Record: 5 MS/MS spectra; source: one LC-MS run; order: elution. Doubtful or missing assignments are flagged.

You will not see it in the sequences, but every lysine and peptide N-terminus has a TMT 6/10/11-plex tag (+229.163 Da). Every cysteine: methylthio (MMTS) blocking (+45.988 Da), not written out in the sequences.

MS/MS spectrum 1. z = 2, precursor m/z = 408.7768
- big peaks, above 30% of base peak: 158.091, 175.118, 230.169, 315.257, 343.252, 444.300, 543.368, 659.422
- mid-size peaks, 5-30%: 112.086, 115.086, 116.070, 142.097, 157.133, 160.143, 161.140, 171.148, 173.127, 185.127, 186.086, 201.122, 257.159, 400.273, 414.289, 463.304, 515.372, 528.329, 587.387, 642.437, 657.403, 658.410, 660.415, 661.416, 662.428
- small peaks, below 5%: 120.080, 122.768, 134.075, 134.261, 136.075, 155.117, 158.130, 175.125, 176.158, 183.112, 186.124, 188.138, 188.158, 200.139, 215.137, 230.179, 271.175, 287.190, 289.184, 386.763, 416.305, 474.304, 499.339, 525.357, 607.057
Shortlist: unidentified

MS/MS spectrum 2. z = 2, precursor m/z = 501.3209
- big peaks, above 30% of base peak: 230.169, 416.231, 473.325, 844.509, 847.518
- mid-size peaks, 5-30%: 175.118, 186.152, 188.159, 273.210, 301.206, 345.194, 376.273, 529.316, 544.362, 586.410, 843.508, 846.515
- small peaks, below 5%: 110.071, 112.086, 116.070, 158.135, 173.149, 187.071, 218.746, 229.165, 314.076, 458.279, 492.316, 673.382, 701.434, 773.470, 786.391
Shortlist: no confident match

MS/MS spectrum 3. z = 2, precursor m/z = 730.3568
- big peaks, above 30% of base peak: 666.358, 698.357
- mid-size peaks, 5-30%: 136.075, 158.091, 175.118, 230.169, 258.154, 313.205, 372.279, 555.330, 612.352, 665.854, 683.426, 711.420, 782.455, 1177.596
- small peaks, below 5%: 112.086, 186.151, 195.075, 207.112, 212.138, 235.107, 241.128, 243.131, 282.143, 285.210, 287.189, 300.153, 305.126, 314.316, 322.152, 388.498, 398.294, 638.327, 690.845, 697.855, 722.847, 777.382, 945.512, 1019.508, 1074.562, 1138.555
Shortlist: none found

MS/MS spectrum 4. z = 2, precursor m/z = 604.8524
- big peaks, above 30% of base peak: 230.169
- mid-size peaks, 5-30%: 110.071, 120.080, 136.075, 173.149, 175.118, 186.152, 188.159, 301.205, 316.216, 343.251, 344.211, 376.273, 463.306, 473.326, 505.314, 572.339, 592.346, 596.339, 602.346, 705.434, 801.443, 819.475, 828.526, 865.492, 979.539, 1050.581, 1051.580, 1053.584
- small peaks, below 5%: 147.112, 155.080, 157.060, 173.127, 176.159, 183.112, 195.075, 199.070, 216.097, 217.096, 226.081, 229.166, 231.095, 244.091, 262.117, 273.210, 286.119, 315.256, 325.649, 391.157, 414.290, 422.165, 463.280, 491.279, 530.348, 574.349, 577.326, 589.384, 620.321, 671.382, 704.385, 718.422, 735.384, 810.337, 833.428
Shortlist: unidentified

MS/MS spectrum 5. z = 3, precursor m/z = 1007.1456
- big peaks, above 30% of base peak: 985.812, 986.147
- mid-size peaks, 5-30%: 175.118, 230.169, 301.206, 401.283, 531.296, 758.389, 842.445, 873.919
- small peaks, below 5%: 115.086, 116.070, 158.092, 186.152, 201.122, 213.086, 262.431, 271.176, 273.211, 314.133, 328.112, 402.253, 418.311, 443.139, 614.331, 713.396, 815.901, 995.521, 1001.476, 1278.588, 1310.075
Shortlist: no confident match

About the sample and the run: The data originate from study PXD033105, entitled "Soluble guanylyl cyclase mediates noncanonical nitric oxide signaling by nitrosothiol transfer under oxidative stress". Species in the dataset: Mus musculus and Rattus norvegicus. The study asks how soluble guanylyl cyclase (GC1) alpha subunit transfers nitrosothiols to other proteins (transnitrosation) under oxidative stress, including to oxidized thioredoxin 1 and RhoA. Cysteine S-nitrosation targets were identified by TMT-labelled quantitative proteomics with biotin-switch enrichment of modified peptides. Proteins digested with trypsin, TMT 10-plex labelled, pooled, high-pH RP fractionated; biotinylated (formerly S-nitrosated) peptides enriched by avidin affinity; nano-LC C18 on Orbitrap, data-dependent CID MS/MS. Enzyme used for proteolysis: trypsin. MS/MS acquired on Q Exactive HF.